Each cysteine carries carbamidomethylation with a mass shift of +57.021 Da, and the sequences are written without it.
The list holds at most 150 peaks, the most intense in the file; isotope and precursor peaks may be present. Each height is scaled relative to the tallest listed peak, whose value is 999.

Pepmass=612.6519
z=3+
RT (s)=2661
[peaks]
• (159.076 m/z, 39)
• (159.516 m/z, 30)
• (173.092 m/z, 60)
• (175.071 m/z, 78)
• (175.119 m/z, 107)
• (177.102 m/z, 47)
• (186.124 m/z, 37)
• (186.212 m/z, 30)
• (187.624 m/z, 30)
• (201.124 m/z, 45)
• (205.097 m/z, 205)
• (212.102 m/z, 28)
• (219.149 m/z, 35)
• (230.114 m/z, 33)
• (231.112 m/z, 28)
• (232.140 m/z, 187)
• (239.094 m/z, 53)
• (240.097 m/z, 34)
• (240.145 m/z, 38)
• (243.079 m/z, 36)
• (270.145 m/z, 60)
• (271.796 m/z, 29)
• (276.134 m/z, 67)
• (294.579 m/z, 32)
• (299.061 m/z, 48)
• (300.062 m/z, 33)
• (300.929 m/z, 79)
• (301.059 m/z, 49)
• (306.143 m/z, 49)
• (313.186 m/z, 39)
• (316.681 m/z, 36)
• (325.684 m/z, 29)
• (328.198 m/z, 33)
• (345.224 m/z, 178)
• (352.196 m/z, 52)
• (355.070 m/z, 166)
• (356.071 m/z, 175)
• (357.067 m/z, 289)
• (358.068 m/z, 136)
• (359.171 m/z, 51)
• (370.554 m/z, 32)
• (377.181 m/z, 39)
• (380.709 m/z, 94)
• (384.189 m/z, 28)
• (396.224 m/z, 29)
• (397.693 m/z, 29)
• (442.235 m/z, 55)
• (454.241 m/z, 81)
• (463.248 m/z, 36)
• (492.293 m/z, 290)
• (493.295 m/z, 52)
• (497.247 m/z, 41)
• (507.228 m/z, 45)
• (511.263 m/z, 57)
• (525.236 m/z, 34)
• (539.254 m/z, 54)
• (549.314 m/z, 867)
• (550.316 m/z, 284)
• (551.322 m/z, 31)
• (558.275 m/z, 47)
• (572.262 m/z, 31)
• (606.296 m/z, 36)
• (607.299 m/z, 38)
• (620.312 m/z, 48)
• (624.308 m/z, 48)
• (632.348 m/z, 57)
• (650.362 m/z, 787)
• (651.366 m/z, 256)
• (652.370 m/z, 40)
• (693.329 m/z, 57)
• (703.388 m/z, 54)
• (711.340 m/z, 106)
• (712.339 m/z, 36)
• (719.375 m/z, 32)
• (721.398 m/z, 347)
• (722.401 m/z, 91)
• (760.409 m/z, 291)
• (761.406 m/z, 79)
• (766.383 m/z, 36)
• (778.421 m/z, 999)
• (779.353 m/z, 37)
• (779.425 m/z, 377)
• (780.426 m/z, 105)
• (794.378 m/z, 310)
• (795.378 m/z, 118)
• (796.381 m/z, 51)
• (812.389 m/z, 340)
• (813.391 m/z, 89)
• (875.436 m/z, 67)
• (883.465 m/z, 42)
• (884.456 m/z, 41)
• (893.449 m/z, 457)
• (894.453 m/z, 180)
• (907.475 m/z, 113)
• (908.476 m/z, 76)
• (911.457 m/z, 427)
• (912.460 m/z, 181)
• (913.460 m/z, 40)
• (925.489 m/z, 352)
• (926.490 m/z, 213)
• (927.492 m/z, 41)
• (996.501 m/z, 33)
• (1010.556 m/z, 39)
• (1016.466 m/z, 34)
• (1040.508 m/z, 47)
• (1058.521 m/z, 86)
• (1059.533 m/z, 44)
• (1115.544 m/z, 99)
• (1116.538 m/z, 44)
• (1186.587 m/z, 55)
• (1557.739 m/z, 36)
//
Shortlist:
* SSLGGHTATVFGATGFLGR (firm)
Modified residues: none
Calculated monoisotopic mass: 1834.9326 Da
Precursor error: +0.7 ppm
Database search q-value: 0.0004
Annotation: 159.076 int(TG), 173.092 int(TA), 175.071 b2, 175.119 y1, 177.102 int(FG-CO), 201.124 int(SL), 205.097 int(FG), 212.102 int(GAT-H2O), 230.114 int(GAT), 232.140 y2, 270.145 b3-H2O, 276.134 int(FGA), 306.143 int(TGF), 316.681 y6-H2O(2+), 325.684 y6(2+), 328.198 y3-NH3, 345.224 y3, 352.196 y7-H2O(2+), 377.181 int(FGAT), 380.709 y8-H2O(2+), 384.189 b5-H2O, 397.693 b9-H2O(2+), 454.241 y9-H2O(2+), 463.248 y9(2+), 492.293 y4, 493.295 y4 13C, 511.263 a6, 539.254 b6, 549.314 y5, 550.316 y5 13C, 551.322 y5 13C2, 558.275 b12(2+), 632.348 y6-H2O, 650.362 y6, 651.366 y6 13C, 652.370 y6 13C2, 693.329 b8-H2O, 703.388 y7-H2O, 711.340 b8, 712.339 b8 13C, 721.398 y7, 722.401 y7 13C, 760.409 y8-H2O, 761.406 y8-H2O 13C, 766.383 y16-NH3(2+), 778.421 y8, 779.425 y8 13C, 780.426 y8 13C2, 794.378 b9-H2O, 795.378 b9-H2O 13C, 796.381 b9-H2O 13C2, 812.389 b9, 813.391 b9 13C, 883.465 a10, 893.449 b10-H2O, 894.453 b10-H2O 13C, 907.475 y9-H2O, 908.476 y9-H2O 13C, 911.457 b10, 912.460 b10 13C, 913.460 b10 13C2, 925.489 y9, 926.490 y9 13C, 927.492 y9 13C2, 1040.508 b11-H2O, 1058.521 b11, 1059.533 b11 13C, 1115.544 b12, 1116.538 b12 13C, 1186.587 b13

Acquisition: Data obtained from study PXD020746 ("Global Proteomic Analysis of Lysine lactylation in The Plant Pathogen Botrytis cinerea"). The sample: organism: Botrytis cinerea; strain: B05.10; material: mycelium; genotype: wild type; medium: YEPD; extract: anti-lactyllysine enriched tryptic peptides. Digest: trypsin. The spectra come from Q Exactive HF, and fragmentation was by HCD.